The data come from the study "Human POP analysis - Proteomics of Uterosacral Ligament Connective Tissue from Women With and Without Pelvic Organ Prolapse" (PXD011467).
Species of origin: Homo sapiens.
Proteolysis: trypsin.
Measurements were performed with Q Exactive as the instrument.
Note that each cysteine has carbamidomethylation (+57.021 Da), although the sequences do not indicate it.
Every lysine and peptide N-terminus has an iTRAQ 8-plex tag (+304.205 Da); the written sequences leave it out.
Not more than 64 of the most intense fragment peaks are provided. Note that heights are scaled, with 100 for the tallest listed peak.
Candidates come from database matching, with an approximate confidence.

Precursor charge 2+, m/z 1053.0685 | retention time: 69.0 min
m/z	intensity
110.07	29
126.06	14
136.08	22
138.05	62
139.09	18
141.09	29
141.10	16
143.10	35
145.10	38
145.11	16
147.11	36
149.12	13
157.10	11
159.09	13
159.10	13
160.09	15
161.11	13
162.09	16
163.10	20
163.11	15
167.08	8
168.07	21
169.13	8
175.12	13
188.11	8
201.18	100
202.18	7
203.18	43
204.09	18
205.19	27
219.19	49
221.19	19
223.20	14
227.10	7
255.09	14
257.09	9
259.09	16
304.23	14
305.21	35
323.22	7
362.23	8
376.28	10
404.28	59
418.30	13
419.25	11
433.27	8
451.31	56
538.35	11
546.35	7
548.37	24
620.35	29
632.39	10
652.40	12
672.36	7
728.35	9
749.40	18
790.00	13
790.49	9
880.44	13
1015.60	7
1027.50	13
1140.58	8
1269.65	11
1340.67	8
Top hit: VTDEMFLEALNSK (confident, 99%)
Modifications: only the fixed ones; Backbone bonds with an ion: 11 of 12; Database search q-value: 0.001; Source protein: Unconventional myosin-Id (MYO1D, O94832); Observed mass: 2104.122 Da; Order not shown by the fragments: T2-D3
Peak assignments:
110.07	29	unknown
126.06	14	unknown
136.08	22	unknown
138.05	62	unknown
139.09	18	unknown
141.09	29	unknown
141.10	16	unknown
143.10	35	unknown
145.10	38	unknown
145.11	16	unknown
147.11	36	unknown
149.12	13	unknown
157.10	11	unknown
159.09	13	unknown
159.10	13	unknown
160.09	15	unknown
161.11	13	unknown
162.09	16	unknown
163.10	20	unknown
163.11	15	unknown
167.08	8	unknown
168.07	21	unknown
169.13	8	unknown
175.12	13	unknown
188.11	8	unknown
201.18	100	unknown
202.18	7	unknown
203.18	43	unknown
204.09	18	unknown
205.19	27	unknown
219.19	49	unknown
221.19	19	unknown
223.20	14	unknown
227.10	7	unknown
255.09	14	unknown
257.09	9	unknown
259.09	16	unknown
304.23	14	unknown
305.21	35	unknown
323.22	7	unknown
362.23	8	unknown
376.28	10	a1
404.28	59	b1
418.30	13	unknown
419.25	11	unknown
433.27	8	unknown
451.31	56	y1
538.35	11	y2
546.35	7	unknown
548.37	24	unknown
620.35	29	b3
632.39	10	unknown
652.40	12	y3
672.36	7	unknown
728.35	9	unknown
749.40	18	b4
790.00	13	unknown
790.49	9	unknown
880.44	13	b5
1015.60	7	unknown
1027.50	13	b6
1140.58	8	b7
1269.65	11	b8
1340.67	8	b9